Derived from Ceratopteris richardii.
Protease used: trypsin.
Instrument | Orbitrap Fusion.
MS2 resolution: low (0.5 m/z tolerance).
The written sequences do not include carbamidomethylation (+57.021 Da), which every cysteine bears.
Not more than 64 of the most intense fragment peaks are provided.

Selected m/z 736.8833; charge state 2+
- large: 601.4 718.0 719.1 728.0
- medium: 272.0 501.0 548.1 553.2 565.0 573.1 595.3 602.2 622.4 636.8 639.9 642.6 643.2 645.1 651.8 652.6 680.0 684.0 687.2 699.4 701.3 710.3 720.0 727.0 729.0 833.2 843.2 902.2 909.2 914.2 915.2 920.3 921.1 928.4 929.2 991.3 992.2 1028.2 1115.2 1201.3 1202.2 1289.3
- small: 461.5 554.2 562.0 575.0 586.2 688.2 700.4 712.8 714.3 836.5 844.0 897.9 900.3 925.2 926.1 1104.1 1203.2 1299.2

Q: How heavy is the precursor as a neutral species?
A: The calculation (m/z − 1.00728) × 2 returns 1471.752 Da.

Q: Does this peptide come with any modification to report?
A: The answer is no.

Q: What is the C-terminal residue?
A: K = lysine.

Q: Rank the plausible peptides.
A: VATPIASDVASQADK [99%]

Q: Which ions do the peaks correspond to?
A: 548.1 is y5+, 718.0 is y7+ +VA, 833.2 is y8+ +D, 920.3 is y9+ +S, 991.3 is y10+ +A, 1201.3 is y12+ +PI, 601.4 is y12++, 651.8 is y13++ +T, 687.2 is y14++ +A, 272.0 is b3+ +VAT, 553.2 is b6+ +PIA, 925.2 is b10+, 902.2 is y9-H2O+, 642.6 is y13-H2O++, 728.0 is precursor-H2O++, 921.1 is y9+ isotope